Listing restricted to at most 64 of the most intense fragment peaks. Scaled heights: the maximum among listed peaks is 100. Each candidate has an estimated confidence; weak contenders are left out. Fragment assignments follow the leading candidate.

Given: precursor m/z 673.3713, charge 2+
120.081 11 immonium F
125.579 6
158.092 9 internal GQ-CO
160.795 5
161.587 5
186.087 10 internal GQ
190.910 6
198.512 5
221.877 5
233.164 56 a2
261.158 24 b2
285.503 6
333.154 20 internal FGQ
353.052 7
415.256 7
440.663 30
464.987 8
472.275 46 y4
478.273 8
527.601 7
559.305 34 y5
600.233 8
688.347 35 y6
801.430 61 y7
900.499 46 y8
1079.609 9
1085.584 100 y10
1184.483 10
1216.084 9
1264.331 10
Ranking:
- IFGQVLESPVEK (firm, 99%)
Formula: C62H100N14O19
Calculated mass: 1344.7289 Da
Mass error: -0.6 ppm
Matched intensity: 75%
Cleavages seen: 6 of 11
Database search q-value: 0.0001
Precursor neutral mass: 1344.728 Da

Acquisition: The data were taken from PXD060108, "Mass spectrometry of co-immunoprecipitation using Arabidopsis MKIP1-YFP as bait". Organism(s): Arabidopsis thaliana. The sample: strain: Col-0; extract: anti-YFP co-immunoprecipitate. Digested with trypsin. MS used: Q Exactive. Processing: isotope clusters collapsed and converted to charge 1; other peaks left as measured.